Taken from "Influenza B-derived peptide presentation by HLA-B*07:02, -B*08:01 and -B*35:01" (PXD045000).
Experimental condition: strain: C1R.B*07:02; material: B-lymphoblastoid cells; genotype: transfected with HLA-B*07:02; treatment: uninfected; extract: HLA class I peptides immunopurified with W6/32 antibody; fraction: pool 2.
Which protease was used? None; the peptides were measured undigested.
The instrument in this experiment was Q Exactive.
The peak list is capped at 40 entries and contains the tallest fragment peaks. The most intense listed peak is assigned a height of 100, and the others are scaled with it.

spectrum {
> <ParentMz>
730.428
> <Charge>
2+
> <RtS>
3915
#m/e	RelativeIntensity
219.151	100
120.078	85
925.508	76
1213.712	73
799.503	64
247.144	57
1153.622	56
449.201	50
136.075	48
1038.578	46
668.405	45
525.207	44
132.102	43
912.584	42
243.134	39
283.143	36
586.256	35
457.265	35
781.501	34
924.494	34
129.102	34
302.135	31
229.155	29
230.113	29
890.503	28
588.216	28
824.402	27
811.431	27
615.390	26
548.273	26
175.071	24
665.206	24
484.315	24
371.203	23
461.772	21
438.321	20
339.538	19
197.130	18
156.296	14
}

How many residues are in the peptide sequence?
13 residues in total.

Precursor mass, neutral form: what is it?
Mass (neutral) 1458.841 Da, computed as (m/z − 1.00728) × 2.

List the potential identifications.
FVSDVIALNQKLL (confidence 0.99)

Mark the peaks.
* 132.102 = y(1)
* 799.503 = y(7)
* 912.584 = y(8)
* 1213.712 = y(11)
* 247.144 = b(2)
* 449.201 = b(4)
* 548.273 = b(5)
* 484.315 = y(4)-NH3
* 219.151 = a(2)
* 302.135 = VSD internal
* 371.203 = NQK internal
* 120.078 = Imm-F